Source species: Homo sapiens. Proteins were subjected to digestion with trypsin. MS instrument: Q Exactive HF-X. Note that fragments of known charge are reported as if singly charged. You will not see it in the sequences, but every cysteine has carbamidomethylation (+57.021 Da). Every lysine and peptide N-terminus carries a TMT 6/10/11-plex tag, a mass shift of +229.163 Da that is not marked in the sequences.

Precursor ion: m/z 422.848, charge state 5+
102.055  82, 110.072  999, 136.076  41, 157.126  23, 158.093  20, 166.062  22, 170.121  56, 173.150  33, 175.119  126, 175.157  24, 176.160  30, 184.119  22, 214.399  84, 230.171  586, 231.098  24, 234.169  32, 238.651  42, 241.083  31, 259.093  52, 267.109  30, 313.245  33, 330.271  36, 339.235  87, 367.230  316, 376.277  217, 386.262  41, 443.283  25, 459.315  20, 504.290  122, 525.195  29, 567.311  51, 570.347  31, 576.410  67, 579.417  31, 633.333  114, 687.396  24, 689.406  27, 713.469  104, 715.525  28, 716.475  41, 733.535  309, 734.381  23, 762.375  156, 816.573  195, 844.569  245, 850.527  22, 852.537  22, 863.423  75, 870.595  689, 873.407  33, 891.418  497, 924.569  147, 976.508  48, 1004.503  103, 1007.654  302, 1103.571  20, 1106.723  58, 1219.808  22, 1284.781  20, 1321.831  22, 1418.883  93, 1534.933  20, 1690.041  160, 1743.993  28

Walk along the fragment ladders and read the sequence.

Precursor m/z 422.848 at 5+ works out to 2109.204 Da neutral mass.

Starting from water plus a proton (19.018), the y series reads from the C-terminus:
y1 376.277: +357.259 = K(+229.16)
y2 733.535: +357.258 = K(+229.16)
y3 870.595: +137.060 = H
y4 1007.654: +137.059 = H
y5 1106.723: +99.069 = V
y6 1219.808: +113.085 = L/I
y(n) 1743.993: +524.185 = a gap, not read here
Delta (MH+ - last y): 366.22 = H with the terminal +229.16

b ions: N-terminus first, starting mass one proton (1.007):
b1 367.230: +366.223 = H with the terminal +229.16
b2 504.290: +137.060 = H
b3 633.333: +129.043 = E
b4 762.375: +129.042 = E
b5 891.418: +129.043 = E
b6 1004.503: +113.085 = L/I
b7 1103.571: +99.068 = V

The match is the peptide HHEEEIVHHKK. Its calculated mass is 2109.205 Da. Telling L from I takes more than these masses.

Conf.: secure, 99%
What each peak is: 102.055 [immonium E]; 110.072 [immonium H]; 184.119 [b1²⁺]; 230.171 [whole tag]; 231.098 [internal EE-CO]; 241.083 [internal EE-H2O]; 259.093 [internal EE]; 267.109 [internal HE]; 339.235 [a1]; 367.230 [b1]; 376.277 [y1]; 504.290 [b2]; 525.195 [internal HEEE]; 633.333 [b3]; 715.525 [y2-H2O]; 733.535 [y2]; 734.381 [a4]; 762.375 [b4]; 863.423 [a5]; 870.595 [y3]; 873.407 [b5-H2O]; 891.418 [b5]; 976.508 [a6]; 1004.503 [b6]; 1007.654 [y4]; 1103.571 [b7]; 1106.723 [y5]; 1219.808 [y6]; 1743.993 [y10]